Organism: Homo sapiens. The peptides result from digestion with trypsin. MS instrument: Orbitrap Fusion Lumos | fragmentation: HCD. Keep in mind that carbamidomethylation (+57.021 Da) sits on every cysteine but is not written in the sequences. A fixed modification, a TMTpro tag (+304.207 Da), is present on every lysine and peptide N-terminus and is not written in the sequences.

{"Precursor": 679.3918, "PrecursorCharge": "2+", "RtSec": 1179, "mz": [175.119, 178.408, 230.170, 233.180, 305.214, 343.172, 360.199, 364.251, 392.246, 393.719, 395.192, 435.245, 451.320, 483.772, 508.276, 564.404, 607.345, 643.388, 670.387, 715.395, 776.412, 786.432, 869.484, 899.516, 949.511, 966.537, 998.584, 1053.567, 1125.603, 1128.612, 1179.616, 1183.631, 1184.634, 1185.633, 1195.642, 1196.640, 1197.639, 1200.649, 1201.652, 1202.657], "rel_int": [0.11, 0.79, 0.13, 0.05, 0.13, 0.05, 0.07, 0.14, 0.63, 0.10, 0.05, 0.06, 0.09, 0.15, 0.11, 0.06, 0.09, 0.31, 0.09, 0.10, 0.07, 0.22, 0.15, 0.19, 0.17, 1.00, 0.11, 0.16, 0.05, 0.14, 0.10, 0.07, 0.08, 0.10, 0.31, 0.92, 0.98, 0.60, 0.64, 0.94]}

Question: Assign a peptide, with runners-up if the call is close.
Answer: SPPEALVQGR 0.99

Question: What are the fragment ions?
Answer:
y1 175.119
intact tag 305.214
y3-NH3 343.172
y3 360.199
a1 364.251
b1 392.246
int. PPEA 395.192
y8^2 435.245
y9^2 483.772
int. PPEAL 508.276
int. PPEALV 607.345
y6 643.388
parent-H2O^2 670.387
b4 715.395
b5 786.432
y8 869.484
b6 899.516
y9-NH3 949.511
y9 966.537
b7 998.584

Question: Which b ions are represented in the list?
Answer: b1, b4, b5, b6 and b7.